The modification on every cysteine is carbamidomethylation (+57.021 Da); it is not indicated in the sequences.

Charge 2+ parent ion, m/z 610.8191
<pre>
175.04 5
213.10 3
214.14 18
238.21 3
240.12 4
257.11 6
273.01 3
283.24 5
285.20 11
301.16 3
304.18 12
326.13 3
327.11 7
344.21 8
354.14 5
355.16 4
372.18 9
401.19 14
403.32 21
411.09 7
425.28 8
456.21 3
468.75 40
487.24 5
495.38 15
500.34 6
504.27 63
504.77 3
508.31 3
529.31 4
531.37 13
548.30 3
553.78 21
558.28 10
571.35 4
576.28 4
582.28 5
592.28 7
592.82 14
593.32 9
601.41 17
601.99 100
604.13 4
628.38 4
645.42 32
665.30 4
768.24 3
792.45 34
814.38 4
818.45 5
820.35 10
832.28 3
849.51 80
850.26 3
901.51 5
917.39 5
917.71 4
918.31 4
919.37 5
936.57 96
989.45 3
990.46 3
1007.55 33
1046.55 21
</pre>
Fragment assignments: y1 at 175.04; y2 at 304.18; y3 at 403.32; y4 at 531.37; y5 at 645.42; y6 at 792.45; y7 at 849.51; y7++ at 425.28; y8 at 936.57; y8++ at 468.75; y9 at 1007.55; y9++ at 504.27; y10++ at 553.78; b3 at 214.14; b4 at 285.20; b5 at 372.18; b7 at 576.28; b9 at 818.45; b10 at 917.39; b11 at 1046.55; y5-NH3 at 628.38; y9-NH3 at 990.46; y9-H2O++ at 495.38; b5-H2O at 354.14; b7-H2O at 558.28; a4 at 257.11; a5 at 344.21; a7 at 548.30; precursor-H2O++ at 601.99
Plausible peptides:
  GGVASGFNKVER	99%
Intensity explained: 78% | Protein: HP domain-containing protein (AB1Y20_017897, A0AB34JQ23) | Neutral mass: 1219.624 Da

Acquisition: Species sampled: Prymnesium parvum. Recorded for this sample: strain: 12B1; material: lyophilized cell pellet; extract: tryptic peptides (urea/SDS lysate). enzyme=trypsin. Fragmentation was carried out by CID, with Orbitrap Fusion as the instrument. Fragment m/z values are accurate only to about 0.5.